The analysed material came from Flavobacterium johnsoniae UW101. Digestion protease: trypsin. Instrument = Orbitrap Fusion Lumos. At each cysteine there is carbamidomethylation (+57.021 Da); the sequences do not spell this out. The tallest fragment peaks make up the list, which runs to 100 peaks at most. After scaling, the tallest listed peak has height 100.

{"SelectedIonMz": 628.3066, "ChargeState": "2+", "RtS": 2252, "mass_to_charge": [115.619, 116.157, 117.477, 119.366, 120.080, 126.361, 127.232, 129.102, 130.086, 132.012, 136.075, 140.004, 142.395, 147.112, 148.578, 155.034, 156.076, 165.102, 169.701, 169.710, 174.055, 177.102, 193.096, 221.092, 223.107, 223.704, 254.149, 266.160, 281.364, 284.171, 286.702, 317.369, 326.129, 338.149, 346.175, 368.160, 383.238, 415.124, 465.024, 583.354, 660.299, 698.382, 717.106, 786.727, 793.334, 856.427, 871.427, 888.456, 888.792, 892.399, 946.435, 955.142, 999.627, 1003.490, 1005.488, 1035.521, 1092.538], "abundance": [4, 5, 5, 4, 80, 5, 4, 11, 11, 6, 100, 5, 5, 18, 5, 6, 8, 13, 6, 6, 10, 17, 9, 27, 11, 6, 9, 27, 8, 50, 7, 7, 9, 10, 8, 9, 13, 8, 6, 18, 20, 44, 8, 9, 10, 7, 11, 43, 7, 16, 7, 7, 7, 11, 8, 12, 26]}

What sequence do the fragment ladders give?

Precursor record: m/z 628.3066 | charge 2+ | neutral mass 1254.599 Da.

y ions in order from the C-terminus, measured from water plus a proton (19.018):
y1 147.112: +128.094 = K
y2 284.171: +137.059 = H
y3 383.238: +99.067 = V
y5 583.354: +200.116 = tentatively L/I + S, or T + V, order unknown
y6 698.382: +115.028 = D
y7 888.456: +190.074 = W(+3.99)
y8 1035.521: +147.065 = F
y9 1092.538: +57.017 = G
Last y -> MH+ (whole peptide): 163.07 = Y

b-ion ladder, read starting at the N-terminus, from a single proton (1.007):
b2 221.092: +220.085 = tentatively G + Y, order unknown
b3 368.160: +147.068 = F

From these steps alone: YGFW[Trp->Kynurenin]D[gap 200.116]VHK.

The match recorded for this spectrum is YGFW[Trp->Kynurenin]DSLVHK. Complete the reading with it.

The gap of 200.116 is SL, calculated 200.116.
The peptide's calculated mass is 1254.603 Da.

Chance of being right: 90%
Assigned peaks: 147.112 = y1 | 284.171 = y2 | 383.238 = y3 | 583.354 = y5 | 698.382 = y6 | 888.456 = y7 | 1035.521 = y8 | 1092.538 = y9 | 221.092 = b2 | 368.160 = b3 | 129.102 = y1-H2O | 130.086 = y1-NH3 | 266.160 = y2-H2O | 871.427 = y7-NH3 | 193.096 = a2 | 338.149 = int FW[Trp->Kynurenin] | 120.080 = imm(F) | 136.075 = imm(Y)